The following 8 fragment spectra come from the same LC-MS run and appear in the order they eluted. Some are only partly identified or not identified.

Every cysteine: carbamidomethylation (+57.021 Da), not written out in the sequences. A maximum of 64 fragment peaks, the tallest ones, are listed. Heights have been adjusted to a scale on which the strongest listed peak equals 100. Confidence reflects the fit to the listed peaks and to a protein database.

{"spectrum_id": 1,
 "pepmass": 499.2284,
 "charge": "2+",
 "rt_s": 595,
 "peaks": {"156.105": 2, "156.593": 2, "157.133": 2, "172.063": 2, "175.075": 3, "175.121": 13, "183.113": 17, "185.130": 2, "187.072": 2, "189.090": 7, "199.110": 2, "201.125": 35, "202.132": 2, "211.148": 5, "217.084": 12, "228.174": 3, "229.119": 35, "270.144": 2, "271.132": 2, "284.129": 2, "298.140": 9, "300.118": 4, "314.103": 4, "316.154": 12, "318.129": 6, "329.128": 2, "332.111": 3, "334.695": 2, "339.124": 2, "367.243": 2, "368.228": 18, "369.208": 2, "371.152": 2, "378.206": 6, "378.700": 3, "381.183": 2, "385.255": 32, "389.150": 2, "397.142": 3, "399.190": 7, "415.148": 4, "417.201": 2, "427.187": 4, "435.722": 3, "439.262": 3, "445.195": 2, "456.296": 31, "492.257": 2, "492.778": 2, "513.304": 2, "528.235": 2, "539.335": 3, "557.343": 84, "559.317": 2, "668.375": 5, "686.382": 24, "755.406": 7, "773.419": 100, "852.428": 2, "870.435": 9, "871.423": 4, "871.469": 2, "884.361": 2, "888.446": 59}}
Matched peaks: none
Rank 1: unidentified

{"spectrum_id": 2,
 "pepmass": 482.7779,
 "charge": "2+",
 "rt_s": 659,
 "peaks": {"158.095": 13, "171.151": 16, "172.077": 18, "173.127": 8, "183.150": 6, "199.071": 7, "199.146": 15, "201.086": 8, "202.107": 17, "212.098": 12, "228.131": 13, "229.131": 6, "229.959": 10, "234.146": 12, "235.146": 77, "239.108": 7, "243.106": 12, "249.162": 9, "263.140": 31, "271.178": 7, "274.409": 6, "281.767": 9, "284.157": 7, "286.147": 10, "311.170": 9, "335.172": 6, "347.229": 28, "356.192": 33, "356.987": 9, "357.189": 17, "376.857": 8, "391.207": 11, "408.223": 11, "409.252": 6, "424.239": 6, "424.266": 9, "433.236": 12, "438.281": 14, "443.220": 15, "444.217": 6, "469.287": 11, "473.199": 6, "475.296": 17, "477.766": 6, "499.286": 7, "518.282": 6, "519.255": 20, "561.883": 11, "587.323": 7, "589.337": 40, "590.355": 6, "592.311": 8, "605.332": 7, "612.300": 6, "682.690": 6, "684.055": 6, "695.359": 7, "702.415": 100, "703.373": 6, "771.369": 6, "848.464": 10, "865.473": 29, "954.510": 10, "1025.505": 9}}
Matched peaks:
- y2, 234.146
- y3, 347.229
- y4, 475.296
- y5, 589.337
- y6, 702.415
- y7, 865.473
- y7^2+, 433.236
- b2, 263.140
- y7-17, 848.464
- y7-18^2+, 424.239
- a2, 235.146
- internal-LNQ, 356.192
- internal-YLNQ, 519.255
Rank 1: VYLNQLSK [near certain, 99%]

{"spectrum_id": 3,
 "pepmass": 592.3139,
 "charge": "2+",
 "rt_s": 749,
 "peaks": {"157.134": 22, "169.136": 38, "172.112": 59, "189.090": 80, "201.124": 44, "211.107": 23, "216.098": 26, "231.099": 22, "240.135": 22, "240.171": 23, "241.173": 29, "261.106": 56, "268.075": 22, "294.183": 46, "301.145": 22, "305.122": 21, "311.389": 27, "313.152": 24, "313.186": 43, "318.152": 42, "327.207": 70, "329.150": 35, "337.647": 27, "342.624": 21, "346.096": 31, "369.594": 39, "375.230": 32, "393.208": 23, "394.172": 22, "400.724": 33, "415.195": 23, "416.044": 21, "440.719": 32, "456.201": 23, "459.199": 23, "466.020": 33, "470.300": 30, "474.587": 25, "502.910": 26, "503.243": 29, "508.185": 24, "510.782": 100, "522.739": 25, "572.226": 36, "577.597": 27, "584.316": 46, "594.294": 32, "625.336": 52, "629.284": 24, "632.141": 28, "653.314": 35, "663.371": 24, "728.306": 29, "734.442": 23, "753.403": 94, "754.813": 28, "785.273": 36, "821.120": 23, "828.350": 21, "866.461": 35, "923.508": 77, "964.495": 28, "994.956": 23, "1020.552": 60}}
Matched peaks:
- y3, 375.230
- y5, 625.336
- y6, 753.403
- y7, 866.461
- y8, 923.508
- y9, 1020.552
- y9^2+, 510.782
- b3, 318.152
- b6-17, 629.284
Rank 1: YPGIQSYTVR [near certain, 99%]

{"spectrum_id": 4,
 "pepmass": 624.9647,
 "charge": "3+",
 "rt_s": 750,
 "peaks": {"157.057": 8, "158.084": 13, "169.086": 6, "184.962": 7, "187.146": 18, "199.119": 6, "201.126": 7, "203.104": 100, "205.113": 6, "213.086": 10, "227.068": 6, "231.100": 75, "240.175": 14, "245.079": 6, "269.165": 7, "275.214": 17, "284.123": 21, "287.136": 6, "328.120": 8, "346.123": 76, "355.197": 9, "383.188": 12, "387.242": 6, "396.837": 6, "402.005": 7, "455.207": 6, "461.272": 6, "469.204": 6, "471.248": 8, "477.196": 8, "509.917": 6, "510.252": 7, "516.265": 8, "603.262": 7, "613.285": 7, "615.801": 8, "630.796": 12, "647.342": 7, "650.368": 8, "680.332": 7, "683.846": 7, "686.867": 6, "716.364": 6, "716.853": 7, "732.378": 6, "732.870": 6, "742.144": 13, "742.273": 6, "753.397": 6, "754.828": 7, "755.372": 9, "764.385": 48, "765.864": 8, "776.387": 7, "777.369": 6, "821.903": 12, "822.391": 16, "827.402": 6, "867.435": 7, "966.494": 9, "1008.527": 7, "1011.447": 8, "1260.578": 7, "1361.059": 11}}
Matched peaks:
- y4, 461.272
- y7, 867.435
- y8, 966.494
- y10, 1260.578
- y10^2+, 630.796
- y11^2+, 680.332
- y13^2+, 764.385
- y14^2+, 821.903
- b2, 231.100
- b3, 346.123
- b6, 613.285
- y13-64^2+, 732.378
- y13-18^2+, 755.372
- b2-18, 213.086
- b3-18, 328.120
- a2, 203.104
- internal-ED-18, 227.068
- internal-ED, 245.079
- internal-DPA, 284.123
Rank 1: TEDPAVFM(ox)VDYQGEKK [very likely, 90%]

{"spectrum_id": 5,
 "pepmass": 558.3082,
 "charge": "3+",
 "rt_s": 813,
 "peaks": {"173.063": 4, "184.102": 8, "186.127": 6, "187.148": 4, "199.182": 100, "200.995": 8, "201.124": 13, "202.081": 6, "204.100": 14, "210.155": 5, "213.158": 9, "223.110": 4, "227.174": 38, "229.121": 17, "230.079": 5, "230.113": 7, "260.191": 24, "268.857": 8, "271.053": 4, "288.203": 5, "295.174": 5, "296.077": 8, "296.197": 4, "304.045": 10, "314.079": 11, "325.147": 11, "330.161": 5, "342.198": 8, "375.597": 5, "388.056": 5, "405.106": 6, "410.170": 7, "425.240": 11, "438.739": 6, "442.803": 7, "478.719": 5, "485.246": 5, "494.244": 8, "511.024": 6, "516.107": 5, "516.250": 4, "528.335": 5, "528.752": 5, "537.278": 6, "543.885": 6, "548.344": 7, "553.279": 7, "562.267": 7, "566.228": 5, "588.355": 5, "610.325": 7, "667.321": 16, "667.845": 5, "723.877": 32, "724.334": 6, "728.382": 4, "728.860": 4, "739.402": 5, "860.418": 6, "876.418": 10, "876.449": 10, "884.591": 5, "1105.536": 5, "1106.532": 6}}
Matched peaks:
- y4, 562.267
- y7, 876.449
- y9, 1105.536
- y9^2+, 553.279
- y11^2+, 667.321
- y12^2+, 723.877
- b2, 227.174
- y8-17^2+, 494.244
- a2, 199.182
- internal-DLT, 330.161
- internal-ILD, 342.198
- y9 M+1, 1106.532
Rank 1: IILDLTQGKEQCRV [very likely, 90%]

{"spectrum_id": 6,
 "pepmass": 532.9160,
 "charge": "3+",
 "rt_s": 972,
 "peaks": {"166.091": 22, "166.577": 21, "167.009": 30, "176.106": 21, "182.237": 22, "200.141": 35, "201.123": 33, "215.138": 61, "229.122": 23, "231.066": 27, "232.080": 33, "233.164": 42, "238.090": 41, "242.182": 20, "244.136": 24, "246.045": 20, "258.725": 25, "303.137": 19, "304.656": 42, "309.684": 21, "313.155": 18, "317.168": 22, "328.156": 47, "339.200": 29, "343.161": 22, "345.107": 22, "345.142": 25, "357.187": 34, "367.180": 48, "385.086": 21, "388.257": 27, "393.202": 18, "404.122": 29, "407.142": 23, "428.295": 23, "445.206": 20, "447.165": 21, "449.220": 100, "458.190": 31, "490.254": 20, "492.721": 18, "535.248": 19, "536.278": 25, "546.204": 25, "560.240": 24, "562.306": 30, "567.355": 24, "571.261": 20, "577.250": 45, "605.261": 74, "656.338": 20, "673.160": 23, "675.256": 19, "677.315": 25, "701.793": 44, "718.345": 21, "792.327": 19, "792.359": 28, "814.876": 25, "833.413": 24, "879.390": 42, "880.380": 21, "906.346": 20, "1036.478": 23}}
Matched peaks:
- y4, 449.220
- y5, 562.306
- y7, 792.359
- y8, 879.390
- b5, 605.261
- b6, 718.345
- y2-18, 200.141
- y2-17, 201.123
- a2, 233.164
- internal-DNI, 343.161
- internal-DDN, 345.107
- internal-LDDN, 458.190
Rank 1: FLDDNISDDIACAK [very likely, 90%]

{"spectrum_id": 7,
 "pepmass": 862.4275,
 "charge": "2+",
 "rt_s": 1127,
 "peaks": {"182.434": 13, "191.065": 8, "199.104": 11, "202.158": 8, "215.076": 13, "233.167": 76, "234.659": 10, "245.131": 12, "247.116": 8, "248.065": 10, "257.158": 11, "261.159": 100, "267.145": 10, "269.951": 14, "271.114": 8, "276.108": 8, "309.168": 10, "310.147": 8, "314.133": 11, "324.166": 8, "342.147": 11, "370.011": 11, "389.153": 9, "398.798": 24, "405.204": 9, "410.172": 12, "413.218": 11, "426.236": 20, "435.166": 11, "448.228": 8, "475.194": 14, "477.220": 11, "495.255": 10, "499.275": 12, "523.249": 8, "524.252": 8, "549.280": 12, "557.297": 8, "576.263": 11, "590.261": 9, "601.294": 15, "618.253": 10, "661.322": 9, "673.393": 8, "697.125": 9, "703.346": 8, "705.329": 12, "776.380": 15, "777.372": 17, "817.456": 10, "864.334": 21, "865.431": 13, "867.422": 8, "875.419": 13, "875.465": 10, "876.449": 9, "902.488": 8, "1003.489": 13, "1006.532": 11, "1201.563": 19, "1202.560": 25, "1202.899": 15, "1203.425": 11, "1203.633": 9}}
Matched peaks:
- y3, 448.228
- y5, 705.329
- y6, 776.380
- y7, 875.419
- y8, 1003.489
- y10^2+, 601.294
- b2, 261.159
- b4, 523.249
- b6-18, 703.346
- a2, 233.167
- a4, 495.255
- internal-DPT, 314.133
Rank 1: LFFDPTQVAEQCRI [very likely, 90%]

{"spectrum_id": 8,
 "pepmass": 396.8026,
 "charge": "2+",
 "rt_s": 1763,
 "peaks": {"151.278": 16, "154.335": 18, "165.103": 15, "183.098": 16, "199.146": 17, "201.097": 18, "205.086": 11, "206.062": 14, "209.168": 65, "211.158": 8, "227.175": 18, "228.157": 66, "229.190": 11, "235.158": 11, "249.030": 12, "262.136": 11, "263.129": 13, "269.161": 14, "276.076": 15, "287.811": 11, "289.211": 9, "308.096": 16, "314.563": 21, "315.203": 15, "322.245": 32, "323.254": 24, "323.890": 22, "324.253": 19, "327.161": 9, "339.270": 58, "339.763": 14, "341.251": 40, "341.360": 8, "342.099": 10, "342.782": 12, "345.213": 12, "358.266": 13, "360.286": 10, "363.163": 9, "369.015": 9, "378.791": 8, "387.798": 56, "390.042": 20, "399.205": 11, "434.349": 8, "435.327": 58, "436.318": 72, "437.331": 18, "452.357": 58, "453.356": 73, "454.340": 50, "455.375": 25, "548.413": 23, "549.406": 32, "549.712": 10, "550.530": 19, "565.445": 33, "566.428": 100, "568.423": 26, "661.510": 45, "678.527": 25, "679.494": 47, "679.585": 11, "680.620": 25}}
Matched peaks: none
Rank 1: no peptide assigned

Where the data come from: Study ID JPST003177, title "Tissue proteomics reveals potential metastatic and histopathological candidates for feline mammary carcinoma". Digest: trypsin.